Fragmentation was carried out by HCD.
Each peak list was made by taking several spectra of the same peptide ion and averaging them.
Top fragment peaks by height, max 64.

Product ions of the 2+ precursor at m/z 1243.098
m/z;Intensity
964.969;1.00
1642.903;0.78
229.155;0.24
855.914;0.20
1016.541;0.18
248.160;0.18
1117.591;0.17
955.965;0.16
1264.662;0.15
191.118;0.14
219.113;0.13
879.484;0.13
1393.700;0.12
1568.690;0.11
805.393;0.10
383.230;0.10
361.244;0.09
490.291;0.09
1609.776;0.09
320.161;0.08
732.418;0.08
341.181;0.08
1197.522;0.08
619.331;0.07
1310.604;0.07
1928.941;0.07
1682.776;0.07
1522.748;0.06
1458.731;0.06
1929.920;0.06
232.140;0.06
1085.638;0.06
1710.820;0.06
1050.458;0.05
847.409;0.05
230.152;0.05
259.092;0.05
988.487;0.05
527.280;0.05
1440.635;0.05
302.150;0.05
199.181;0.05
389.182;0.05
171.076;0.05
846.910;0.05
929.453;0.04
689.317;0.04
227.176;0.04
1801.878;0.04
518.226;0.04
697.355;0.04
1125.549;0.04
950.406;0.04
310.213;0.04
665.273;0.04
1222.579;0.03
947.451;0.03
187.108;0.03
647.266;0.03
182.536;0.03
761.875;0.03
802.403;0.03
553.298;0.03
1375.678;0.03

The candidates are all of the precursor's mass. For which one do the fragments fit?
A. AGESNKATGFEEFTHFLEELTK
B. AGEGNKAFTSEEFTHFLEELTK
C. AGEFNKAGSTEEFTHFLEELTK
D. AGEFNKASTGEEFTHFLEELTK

Option B: AGEGNKAFTSEEFTHFLEELTK. A count of matched b and y ions gives 13 for A, 20 for B, 15 for C and 14 for D.

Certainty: 0.99
Fragment matches:
191.118,AF-28 internal
219.113,AF internal
230.152,y2-18
248.160,y2
259.092,EE internal
302.150,AFT-18 internal
320.161,AFT internal
361.244,y3
490.291,y4
619.331,y5
697.355,y11^2+
732.418,y6
761.875,y12^2+
805.393,y13^2+
846.910,y14-18^2+
847.409,y14-17^2+
855.914,y14^2+
879.484,y7
929.453,y15^2+
955.965,y16-18^2+
964.969,y16^2+
1016.541,y8
1117.591,y9
1264.662,y10
1375.678,y11-18
1393.700,y11
1522.748,y12
1609.776,y13
1710.820,y14
1928.941,y16
1929.920,y16 isotope